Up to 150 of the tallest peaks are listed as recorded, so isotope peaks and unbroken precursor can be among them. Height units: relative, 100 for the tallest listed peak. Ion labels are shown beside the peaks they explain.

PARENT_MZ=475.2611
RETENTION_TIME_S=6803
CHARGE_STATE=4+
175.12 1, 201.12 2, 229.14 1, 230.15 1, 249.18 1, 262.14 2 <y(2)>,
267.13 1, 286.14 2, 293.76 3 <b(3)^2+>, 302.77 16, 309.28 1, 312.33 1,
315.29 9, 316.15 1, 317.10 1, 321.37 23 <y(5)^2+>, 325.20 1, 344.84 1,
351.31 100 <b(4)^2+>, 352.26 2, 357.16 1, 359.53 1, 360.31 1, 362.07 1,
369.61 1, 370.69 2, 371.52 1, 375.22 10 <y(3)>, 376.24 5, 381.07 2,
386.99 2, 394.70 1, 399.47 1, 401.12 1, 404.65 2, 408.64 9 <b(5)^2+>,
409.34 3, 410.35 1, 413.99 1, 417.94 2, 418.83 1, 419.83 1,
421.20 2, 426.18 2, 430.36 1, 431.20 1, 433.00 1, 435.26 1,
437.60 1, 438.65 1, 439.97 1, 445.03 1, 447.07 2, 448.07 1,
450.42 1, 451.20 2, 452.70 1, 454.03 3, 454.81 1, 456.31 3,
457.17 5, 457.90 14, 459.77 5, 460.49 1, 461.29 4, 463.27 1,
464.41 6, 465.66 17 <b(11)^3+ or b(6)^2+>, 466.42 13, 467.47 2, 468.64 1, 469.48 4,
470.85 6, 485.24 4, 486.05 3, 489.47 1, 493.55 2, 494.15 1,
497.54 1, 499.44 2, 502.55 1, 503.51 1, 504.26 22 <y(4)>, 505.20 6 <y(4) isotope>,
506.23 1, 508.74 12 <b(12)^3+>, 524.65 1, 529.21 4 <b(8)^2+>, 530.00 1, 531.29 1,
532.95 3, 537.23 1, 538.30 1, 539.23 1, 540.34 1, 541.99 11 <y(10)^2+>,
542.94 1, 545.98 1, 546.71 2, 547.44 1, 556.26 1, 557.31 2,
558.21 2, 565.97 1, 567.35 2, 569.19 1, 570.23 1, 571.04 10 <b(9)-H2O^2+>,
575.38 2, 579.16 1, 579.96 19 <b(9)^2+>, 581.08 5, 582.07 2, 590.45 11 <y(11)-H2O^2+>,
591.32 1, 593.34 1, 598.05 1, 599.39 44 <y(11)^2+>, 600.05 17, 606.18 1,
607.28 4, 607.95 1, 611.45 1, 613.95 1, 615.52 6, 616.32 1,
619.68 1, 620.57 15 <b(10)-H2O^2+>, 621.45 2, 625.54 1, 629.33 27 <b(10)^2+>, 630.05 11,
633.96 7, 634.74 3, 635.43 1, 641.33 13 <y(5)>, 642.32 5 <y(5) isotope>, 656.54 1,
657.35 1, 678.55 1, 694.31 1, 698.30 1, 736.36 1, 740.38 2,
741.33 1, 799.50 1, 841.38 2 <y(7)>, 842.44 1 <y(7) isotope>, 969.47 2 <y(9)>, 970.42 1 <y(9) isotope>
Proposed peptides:
1) (tmt)-SLRN(deam)DIGATVHELSR (confidence 0.98)
Theoretical neutral mass: 1897.0220 Da
Error: -3.5 ppm
Bond coverage: 10 of 14
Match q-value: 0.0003
Protein match: Phenylalanine-4-hydroxylase (Pah, P04176)

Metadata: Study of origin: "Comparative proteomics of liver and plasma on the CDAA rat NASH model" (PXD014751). Species: Rattus norvegicus. The sample: strain: Han Wistar (RjHan:WI); time: 12 weeks on diet; diet: CDAA and CSAA animals mixed in one TMT plex. The proteins underwent trypsin digestion. Which instrument and fragmentation? Orbitrap Fusion Lumos and CID. The fragment scans are low resolution (about ±0.5 m/z).